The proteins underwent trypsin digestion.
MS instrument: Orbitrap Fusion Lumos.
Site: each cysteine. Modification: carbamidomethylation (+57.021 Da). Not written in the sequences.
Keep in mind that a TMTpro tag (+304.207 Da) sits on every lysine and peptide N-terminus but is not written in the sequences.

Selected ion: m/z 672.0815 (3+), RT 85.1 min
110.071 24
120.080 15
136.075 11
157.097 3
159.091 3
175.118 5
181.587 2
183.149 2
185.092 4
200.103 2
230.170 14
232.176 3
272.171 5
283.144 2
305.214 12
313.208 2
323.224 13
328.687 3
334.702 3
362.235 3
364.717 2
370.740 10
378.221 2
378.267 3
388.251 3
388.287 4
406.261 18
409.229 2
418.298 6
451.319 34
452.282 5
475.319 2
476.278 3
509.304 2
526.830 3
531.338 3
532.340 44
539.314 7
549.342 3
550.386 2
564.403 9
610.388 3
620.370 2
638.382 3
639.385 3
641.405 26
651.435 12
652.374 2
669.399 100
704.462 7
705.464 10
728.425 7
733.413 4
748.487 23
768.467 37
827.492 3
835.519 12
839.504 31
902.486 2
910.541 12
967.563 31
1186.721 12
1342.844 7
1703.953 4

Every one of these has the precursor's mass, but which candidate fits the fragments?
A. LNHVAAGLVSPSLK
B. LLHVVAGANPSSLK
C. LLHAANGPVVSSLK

A fits best. b and y ions matched in the spectrum: 12 for A, 6 for B and 5 for C.

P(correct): 0.99
Annotation:
ion	m/z
b3	669.40
b2	532.34
b4	768.47
y1	451.32
b7	967.56
b5	839.50
a3	641.41
H immonium	110.07
y4	748.49
b6	910.54
tag ion	305.21
y5	835.52
y3	651.44
y2	564.40
b1	418.30
internal SP	185.09
internal SP-CO	157.10
b3-NH3	652.37
internal AAG	200.10